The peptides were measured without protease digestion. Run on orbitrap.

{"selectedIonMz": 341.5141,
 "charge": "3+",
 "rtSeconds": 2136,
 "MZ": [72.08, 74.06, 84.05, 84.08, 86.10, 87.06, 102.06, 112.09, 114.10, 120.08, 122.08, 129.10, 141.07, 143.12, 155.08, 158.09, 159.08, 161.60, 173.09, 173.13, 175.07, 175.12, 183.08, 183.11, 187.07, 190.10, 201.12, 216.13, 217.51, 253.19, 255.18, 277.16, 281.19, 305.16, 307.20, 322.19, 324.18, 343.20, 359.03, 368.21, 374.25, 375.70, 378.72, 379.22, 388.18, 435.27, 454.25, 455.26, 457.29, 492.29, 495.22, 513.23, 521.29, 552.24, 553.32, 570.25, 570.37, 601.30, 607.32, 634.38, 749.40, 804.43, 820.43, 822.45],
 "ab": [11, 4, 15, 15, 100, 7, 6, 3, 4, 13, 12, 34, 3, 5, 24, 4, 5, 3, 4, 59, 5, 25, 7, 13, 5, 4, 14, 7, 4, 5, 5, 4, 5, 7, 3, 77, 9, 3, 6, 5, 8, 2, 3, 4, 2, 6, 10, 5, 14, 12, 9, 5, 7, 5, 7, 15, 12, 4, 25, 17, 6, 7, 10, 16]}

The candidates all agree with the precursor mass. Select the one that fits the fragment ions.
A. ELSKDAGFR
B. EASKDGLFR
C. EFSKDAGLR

It's B: EASKDGLFR. In terms of matched b and y ions, the counts are 3 for A, 8 for B and 1 for C.

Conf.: secure, 99%
Fragment annotation: 84.05 is immonium E-H2O, 84.08 is immonium K-NH3, 86.10 is immonium L/I, 102.06 is a1, 112.09 is immonium R-NH3, 120.08 is immonium F, 141.07 is int(AS-H2O), 158.09 is y1-NH3, 159.08 is int(AS), 161.60 is y2++, 173.09 is a2, 175.12 is y1, 183.08 is b2-H2O, 216.13 is int(SK), 305.16 is y2-NH3, 322.19 is y2, 368.21 is y6++, 388.18 is int(SKDG), 435.27 is y3, 492.29 is y4, 513.23 is b5-H2O, 570.25 is b6-H2O, 607.32 is y5, 804.43 is y7-H2O, 822.45 is y7